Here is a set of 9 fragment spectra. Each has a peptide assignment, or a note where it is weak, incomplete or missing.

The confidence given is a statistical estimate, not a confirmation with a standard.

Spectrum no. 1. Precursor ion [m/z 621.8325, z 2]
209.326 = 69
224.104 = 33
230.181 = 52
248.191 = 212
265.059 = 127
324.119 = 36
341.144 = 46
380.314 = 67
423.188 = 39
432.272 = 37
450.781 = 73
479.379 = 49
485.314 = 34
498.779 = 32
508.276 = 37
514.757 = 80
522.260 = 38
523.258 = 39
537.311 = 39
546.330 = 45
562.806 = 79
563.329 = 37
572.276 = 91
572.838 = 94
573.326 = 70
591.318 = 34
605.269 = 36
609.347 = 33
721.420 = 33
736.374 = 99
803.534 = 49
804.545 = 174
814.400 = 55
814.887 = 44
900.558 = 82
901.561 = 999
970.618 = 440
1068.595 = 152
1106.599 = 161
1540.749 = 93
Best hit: SSPS(ph)PEVVK(+4)PK(+4) [confident]
Modifications: phosphorylation on S4, a SILAC label on K9 and a SILAC label on K11 | Formula: C51H80[2H]8N13O20P | Bond coverage: 5 of 10 | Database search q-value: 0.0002 | From protein: Probable JmjC domain-containing histone demethylation protein 2C (JMJD1C, Q15652) | Protein's organism: Homo sapiens
Interpreted peaks:
ion	m/z
y2	248.191
y3	380.314
y4	479.379
y7	804.545
y9	1068.595
y2-H2O	230.181
y9-H3PO4	970.618
b4-H3PO4	341.144
parent-H3PO4++	572.838

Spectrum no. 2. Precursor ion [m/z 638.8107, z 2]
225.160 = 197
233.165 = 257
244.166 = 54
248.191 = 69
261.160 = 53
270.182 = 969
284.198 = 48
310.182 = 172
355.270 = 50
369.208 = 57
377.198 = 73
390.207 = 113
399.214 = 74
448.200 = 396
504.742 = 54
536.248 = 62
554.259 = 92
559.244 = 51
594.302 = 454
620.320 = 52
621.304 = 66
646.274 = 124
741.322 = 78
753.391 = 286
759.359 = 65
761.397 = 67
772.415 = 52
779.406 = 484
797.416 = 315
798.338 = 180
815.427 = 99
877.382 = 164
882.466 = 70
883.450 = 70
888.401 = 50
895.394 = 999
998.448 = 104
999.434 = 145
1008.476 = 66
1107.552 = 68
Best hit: FIQELSGSS(ph)PK(+4) [likely]; else FIQELSGS(ph)SPK(+4) [unlikely]
From protein: Transcription factor AP-4 (TFAP4, Q01664) | Protein's organism: Homo sapiens
Interpreted peaks under the best match:
ion	m/z
y2	248.191
y5	559.244
y6	646.274
y7	759.359
y8	888.401
b2	261.160
y9-H2O	998.448
y9-NH3	999.434
a2	233.165

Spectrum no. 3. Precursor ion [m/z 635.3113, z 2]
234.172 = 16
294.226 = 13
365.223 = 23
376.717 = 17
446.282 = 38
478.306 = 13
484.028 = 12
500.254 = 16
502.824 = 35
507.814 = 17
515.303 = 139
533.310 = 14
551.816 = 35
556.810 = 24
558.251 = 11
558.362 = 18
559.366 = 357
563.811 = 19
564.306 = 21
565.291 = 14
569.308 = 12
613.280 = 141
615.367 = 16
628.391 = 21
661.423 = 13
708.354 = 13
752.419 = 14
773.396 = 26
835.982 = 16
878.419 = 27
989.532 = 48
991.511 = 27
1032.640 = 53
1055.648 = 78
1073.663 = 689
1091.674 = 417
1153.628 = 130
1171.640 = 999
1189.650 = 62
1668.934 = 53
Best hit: S(ph)LTR(+6)S(ph)PPAIR(+6) [confident]
Modifications: phosphorylation on S1, a heavy SILAC label on R4, phosphorylation on S5 and a heavy SILAC label on R10 | Formula: C35[13C]12H86N16O20P2 | Bond coverage: 4 of 9 | From protein: Serine/arginine repetitive matrix protein 2 (SRRM2, Q9UQ35) | Protein's organism: Homo sapiens
Interpreted peaks:
ion	m/z
y2	294.226
y5	559.366
y8	989.532
y9++	551.816
y6-H3PO4	628.391
y6-H2O	708.354
y9-H3PO4++	502.824
b4-H3PO4	446.282
b5-H3PO4	613.280
b8-H3PO4	878.419
b9-H3PO4	991.511

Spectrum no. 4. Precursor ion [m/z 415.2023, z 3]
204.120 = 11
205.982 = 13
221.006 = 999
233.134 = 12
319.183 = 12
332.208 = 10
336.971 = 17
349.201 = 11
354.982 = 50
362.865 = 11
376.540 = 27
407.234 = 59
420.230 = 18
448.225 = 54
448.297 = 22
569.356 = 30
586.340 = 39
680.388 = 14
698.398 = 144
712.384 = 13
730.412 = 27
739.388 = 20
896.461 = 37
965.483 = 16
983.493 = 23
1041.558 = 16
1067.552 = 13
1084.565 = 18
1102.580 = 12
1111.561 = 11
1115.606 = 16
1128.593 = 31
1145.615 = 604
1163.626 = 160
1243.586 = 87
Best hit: SR(+6)S(ph)EER(+6)PER(+6) [probable]; else S(ph)R(+6)SEER(+6)PER(+6) [unlikely]
Modifications: a heavy SILAC label on R2, phosphorylation on S3, a heavy SILAC label on R6 and a heavy SILAC label on R9 | Formula: C26[13C]18H77N18O21P | Bond coverage: 3 of 8 | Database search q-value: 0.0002 | From protein: Delphilin (GRID2IP, A4D2P6) | Protein's organism: Homo sapiens
Interpreted peaks under the best match:
ion	m/z
y3	407.234
y3++	204.120
y4	569.356
y5	698.398
y5-H2O	680.388
y7-H3PO4	896.461
b2-NH3	233.134
b3-H3PO4	319.183
b4-H3PO4	448.225
b6-H3PO4	739.388
b8-H3PO4	965.483
parent	1243.586

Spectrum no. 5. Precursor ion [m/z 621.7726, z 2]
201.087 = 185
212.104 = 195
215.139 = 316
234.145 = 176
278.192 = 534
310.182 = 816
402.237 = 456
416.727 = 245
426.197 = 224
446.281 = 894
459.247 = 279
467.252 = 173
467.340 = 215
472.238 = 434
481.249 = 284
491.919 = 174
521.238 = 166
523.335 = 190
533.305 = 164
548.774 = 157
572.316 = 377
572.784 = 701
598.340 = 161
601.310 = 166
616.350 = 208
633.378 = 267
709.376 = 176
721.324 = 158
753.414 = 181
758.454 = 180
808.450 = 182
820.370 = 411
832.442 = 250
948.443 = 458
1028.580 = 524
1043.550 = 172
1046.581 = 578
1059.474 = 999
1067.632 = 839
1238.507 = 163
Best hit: unidentified

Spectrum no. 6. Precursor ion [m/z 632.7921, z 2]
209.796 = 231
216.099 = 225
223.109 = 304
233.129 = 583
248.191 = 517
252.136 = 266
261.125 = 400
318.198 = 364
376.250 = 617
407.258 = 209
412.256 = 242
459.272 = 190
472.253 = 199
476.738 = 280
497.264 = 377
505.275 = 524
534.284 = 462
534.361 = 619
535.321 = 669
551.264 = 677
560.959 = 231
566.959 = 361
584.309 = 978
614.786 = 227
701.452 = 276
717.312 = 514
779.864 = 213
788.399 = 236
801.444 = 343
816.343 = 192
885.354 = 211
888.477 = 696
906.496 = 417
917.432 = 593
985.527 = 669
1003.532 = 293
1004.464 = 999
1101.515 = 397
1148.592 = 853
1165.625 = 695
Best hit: YPSSISSS(ph)PQK(+4) [possible]; else YPSSIS(ph)SSPQK(+4) [unlikely]; else YPSSISS(ph)SPQK(+4) [unlikely]
From protein: Ubiquitin-associated protein 2-like (UBAP2L, Q14157) | Protein's organism: Homo sapiens
Interpreted peaks under the best match:
ion	m/z
y3	376.250
y6	717.312
y8	917.432
y9	1004.464
y10	1101.515
y10++	551.264
b2	261.125
y9-H3PO4	906.496
y10-H3PO4	1003.532
a2	233.129

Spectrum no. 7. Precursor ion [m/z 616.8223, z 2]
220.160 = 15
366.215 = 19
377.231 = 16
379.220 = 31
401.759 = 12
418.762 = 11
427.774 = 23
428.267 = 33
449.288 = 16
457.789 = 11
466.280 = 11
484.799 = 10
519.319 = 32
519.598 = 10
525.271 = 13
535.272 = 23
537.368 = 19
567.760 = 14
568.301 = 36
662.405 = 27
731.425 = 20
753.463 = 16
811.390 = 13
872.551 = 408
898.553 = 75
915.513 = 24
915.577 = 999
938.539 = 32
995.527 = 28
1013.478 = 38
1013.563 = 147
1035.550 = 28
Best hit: SK(+4)PSS(ph)PVVSEK(+4) [possible]
Interpreted peaks:
ion	m/z
y4	466.280
y6	662.405
y9	1013.478
b2	220.160
y7-H3PO4	731.425
y7-H2O	811.390
y7-H3PO4++	366.215
y9-H3PO4	915.513

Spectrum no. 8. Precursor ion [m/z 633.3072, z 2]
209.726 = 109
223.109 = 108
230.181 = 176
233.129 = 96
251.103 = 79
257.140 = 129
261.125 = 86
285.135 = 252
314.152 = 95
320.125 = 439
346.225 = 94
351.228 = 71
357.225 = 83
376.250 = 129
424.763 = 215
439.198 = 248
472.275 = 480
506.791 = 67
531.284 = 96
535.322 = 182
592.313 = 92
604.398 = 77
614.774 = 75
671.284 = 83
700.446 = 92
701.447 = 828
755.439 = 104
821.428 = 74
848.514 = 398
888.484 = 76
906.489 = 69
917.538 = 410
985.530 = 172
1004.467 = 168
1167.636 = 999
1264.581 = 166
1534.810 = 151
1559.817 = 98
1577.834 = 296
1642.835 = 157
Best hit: SYS(ph)FPK(+4)PGHR(+6) [confident]
Modifications: phosphorylation on S3, a SILAC label on K6 and a heavy SILAC label on R10 | Formula: C48[13C]6H75[2H]4N16O17P | Bond coverage: 5 of 9 | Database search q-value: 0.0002 | From protein: Tyrosine-protein kinase SYK (SYK, P43405) | Protein's organism: Homo sapiens
Interpreted peaks:
ion	m/z
y4	472.275
y5	604.398
y6	701.447
y6++	351.228
y7	848.514
y7++	424.763
b2	251.103
y8-H3PO4	917.538
b3-H3PO4	320.125
a2	223.109

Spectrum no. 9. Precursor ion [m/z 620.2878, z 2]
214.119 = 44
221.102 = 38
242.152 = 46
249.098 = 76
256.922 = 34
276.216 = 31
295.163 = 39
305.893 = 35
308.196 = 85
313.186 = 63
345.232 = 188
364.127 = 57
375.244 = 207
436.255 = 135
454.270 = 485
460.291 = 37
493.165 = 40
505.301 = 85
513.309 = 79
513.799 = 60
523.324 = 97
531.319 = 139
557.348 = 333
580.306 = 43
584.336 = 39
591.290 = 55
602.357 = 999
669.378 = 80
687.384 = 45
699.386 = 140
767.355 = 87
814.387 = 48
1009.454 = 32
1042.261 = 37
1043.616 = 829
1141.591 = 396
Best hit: R(+6)LS(ph)PSAS(ph)PPR(+6) [possible]; else R(+6)LS(ph)PS(ph)ASPPR(+6) [unlikely]
Interpreted peaks under the best match:
ion	m/z
y3	375.244
b2	276.216
y7-H3PO4	699.386
b3-H3PO4	345.232
b7-H3PO4	767.355

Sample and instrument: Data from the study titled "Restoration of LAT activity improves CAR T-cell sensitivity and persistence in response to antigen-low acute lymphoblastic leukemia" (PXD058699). Sampled organism(s): Homo sapiens. Protein cleavage by trypsin. The spectra were recorded on Q Exactive HF-X. Where isotope peaks gave a fragment's charge, it was converted to its singly charged m/z.